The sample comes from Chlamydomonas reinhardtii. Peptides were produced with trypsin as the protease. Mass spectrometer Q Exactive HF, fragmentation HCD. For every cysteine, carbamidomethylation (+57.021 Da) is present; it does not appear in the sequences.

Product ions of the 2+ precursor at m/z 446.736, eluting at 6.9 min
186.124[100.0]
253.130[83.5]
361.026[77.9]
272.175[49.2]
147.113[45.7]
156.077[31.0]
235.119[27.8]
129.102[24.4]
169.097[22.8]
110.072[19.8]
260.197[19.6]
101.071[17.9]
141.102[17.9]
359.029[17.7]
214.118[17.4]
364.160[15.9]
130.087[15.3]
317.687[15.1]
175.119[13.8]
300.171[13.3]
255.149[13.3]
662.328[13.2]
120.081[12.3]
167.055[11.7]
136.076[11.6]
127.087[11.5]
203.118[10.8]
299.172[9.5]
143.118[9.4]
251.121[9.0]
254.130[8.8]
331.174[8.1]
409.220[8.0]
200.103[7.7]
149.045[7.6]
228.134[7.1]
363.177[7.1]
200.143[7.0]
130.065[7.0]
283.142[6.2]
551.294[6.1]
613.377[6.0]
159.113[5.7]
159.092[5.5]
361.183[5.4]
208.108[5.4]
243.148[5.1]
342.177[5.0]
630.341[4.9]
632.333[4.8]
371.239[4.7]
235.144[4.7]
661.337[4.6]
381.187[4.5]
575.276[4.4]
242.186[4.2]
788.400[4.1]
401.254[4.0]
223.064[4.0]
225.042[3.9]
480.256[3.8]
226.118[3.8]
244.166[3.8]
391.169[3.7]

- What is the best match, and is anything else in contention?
  - NVQAVQPH: 0.99

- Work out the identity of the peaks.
  a(2) 186.124
y(2) 253.130
y(1) 156.077
y(2)-H2O 235.119
imm H 110.072
imm Q 101.071
b(2) 214.118
y(3)-NH3 364.160
y(6)-NH3 662.328
int. VQA 299.172
y(3)-H2O 363.177
y(5) 551.294
b(3) 342.177
y(3) 381.187
y(4) 480.256

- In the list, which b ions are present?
  b2 and b3.

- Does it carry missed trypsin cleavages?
  None present.

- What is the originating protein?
  AAA+ ATPase domain-containing protein (CHLRE_14g627576v5, A0A2K3CYE9), residues 1271 to 1278.

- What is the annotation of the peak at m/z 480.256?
  The peak at m/z 480.256 belongs to y(4), i.e. the last 4 residues (VQPH), charge 1+.